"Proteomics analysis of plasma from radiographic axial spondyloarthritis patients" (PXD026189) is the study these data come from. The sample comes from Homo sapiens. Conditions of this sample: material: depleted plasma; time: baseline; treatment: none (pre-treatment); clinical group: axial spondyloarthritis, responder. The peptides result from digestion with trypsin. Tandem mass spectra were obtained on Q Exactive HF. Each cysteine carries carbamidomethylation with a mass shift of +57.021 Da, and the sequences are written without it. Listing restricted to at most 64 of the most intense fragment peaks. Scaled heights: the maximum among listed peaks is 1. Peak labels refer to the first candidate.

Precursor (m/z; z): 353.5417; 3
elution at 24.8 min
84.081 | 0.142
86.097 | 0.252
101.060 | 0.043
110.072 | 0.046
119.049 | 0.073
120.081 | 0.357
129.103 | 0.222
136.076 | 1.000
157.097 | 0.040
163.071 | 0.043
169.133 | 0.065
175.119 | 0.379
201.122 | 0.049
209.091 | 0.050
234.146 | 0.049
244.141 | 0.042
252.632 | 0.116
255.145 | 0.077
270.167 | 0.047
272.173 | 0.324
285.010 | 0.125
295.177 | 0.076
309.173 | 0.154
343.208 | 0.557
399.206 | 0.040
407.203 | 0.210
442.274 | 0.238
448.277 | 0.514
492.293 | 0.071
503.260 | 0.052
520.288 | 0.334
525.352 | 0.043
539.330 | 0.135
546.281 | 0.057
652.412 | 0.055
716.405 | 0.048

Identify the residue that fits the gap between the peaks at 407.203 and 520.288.
The gap amounts to 113.085; the matching residue is leucine or isoleucine (L/I) at residue mass 113.084.

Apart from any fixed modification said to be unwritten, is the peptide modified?
The answer is no.

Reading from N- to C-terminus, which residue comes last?
Arginine, written R.

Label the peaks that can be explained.
ion	m/z
y1	175.119
y2	272.173
y3	343.208
y4	442.274
y5	539.330
y5^2	270.167
y6	652.412
y8^2	448.277
b3	407.203
b4	520.288
b5^2	309.173
b6	716.405
y2-17	255.145
b4-17	503.260
a4	492.293
int. SR	244.141
immonium L/I	86.097
immonium Y	136.076

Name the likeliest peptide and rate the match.
YSRLPVAPR
Certainty: secure
Other possibilities: none in contention

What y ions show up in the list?
y1, y2, y3, y4, y5, y6 and y8.

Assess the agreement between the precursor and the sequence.
That is an error of 0.0 ppm, since the calculated m/z is 353.5417.

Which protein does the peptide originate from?
Complement C1r subcomponent-like protein (C1RL, Q9NZP8), residues 391 to 399.

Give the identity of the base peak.
m/z 136.076 corresponds to immonium Y, i.e. the immonium ion of tyrosine.